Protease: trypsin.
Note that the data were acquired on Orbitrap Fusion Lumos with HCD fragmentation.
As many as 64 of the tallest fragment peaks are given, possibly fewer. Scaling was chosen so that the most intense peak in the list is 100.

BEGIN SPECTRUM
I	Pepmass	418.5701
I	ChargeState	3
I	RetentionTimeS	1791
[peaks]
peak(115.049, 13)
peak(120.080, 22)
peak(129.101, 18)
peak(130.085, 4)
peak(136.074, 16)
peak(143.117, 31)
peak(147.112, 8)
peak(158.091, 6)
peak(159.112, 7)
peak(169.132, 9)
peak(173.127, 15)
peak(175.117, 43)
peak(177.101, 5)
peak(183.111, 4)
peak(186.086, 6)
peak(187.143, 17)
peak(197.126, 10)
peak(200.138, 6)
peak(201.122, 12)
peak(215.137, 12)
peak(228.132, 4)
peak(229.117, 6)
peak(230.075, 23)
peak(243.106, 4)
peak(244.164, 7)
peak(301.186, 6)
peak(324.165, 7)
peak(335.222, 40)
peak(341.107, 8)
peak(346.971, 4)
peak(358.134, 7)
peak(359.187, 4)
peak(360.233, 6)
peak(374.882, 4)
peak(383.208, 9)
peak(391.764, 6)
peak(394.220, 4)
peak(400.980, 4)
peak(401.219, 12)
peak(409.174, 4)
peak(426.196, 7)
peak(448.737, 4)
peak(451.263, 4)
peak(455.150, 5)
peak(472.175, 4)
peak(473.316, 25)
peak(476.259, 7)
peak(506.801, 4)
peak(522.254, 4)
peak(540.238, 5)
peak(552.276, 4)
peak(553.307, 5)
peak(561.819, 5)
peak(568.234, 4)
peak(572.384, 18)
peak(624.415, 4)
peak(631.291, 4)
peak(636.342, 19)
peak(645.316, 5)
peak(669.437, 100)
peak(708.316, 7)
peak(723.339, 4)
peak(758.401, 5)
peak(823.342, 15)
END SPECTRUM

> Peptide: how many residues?
Residue count: 11.

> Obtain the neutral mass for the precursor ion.
Evaluating 3 × (m/z − 1.00728) gives 1252.688 Da.

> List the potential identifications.
GGQDNIPVLK[Carbamidomethyl]R
Conf.: probable

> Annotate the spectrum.
115.049  b2
158.091  y1-NH3
169.132  internal PV-CO
175.117  y1
186.086  internal GQ
197.126  internal PV
200.138  internal NI-CO
228.132  internal NI
230.075  internal DN
243.106  b3
335.222  y5^2
341.107  b4-NH3
358.134  b4
360.233  y2
391.764  y6^2
455.150  b5-NH3
472.175  b5
473.316  y3
568.234  b6-NH3
572.384  y4
669.437  y5